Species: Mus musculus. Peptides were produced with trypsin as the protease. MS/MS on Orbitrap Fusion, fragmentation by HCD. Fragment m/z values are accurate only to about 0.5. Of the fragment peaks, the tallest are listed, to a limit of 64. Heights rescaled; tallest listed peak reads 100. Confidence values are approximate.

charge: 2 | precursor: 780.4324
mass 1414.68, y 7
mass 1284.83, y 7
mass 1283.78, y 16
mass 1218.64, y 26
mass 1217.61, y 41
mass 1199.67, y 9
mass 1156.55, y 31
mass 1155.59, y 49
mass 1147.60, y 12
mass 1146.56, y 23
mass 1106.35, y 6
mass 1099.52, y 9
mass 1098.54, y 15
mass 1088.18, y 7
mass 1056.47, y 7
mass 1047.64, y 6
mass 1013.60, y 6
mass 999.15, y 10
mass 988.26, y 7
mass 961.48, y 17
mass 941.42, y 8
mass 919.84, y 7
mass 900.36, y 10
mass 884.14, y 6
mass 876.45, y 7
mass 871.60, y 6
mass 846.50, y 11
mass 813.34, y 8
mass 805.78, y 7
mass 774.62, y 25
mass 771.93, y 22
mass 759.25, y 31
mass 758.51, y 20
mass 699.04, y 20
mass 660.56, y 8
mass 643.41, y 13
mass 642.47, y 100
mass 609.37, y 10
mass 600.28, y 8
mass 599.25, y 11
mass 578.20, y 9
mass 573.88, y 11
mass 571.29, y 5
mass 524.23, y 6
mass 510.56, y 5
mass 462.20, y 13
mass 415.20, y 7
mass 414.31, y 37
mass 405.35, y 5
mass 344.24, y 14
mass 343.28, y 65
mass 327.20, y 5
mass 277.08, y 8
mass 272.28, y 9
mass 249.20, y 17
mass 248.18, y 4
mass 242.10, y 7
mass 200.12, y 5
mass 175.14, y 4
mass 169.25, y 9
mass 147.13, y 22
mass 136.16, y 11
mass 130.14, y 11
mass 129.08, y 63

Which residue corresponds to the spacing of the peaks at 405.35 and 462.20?
Taking the difference yields 56.85, in agreement with glycine (G), residue mass 57.02.

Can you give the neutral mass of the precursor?
The m/z less the proton mass (1.00728), all multiplied by 2, is 1558.850 Da.

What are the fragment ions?
y1 +K at 147.13 | y3 +PV at 343.28 | y4 +A at 414.31 | y6 +FV at 660.56 | y8 +SV at 846.50 | y9 +D at 961.48 | y10 +H at 1098.54 | y11 +G at 1155.59 | y11^2 at 578.20 | y12 +K at 1283.78 | y13^2 +L at 699.04 | b2 +YL at 277.08 | b3 +K at 405.35 | b4 +G at 462.20 | b5 +H at 599.25 | b8 +DSV at 900.36 | b9 +F at 1047.64 | b9^2 at 524.23 | b10 +V at 1146.56 | b10^2 at 573.88 | b11 +A at 1217.61 | b11^2 at 609.37 | y1-18 at 129.08 | b11-18 at 1199.67 | a2 at 249.20 | a5 at 571.29 | y12^2 or y6-18 at 642.47 | y4 iso1 at 415.20 | y10 iso1 at 1099.52 | b10 iso1 at 1147.60 | y11 iso1 at 1156.55 | b11 iso1 at 1218.64 | y12 iso1 at 1284.83

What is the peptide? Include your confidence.
1. YLKGHDSVFVAPVK	confident

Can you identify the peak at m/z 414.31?
The ion y4 accounts for m/z 414.31: the last 4 residues (APVK), charge 1+.

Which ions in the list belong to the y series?
y1, y3, y4, y6, y8, y9, y10, y11, y12 and y13.

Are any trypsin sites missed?
The chain stayed uncut after K3, which makes 1.